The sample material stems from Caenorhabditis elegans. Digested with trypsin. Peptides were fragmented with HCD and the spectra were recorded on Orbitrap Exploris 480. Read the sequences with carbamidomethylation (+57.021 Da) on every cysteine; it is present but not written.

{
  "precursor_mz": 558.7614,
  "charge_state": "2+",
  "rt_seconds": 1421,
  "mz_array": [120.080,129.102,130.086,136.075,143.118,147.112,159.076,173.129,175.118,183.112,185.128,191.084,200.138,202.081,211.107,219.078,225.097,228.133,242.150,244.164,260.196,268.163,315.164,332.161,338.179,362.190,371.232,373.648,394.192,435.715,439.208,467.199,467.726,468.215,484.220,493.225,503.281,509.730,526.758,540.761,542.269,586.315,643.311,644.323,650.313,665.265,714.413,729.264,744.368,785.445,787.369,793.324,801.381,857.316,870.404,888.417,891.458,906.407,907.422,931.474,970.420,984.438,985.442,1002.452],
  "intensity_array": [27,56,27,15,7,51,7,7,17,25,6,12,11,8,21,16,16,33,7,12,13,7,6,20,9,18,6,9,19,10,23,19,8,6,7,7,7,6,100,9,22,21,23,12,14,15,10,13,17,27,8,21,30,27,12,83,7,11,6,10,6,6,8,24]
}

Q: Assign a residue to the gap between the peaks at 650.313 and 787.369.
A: The gap comes to 137.056. The residue that fits is histidine (H), residue mass 137.059.

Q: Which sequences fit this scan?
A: (pyro)-QAFHM(ox)DQLK
Assignment confidence: very high

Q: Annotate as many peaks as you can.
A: imm. F (120.080) | y1-18 (129.102) | y1-17 (130.086) | y1 (147.112) | b4-18^2 (225.097) | y2 (260.196) | y6-64^2 (362.190) | y3-17 (371.232) | y6^2 (394.192) | a4 (439.208) | b4 (467.199) | y7^2 (467.726) | y4 (503.281) | precursor-64^2 (526.758) | y5-64 (586.315) | y5 (650.313) | b6-64 (665.265) | b6 (729.264) | y6 (787.369) | b7-64 (793.324) | b7 (857.316) | b8-64 (906.407) | b8 (970.420)

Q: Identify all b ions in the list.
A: b4, b6, b7 and b8.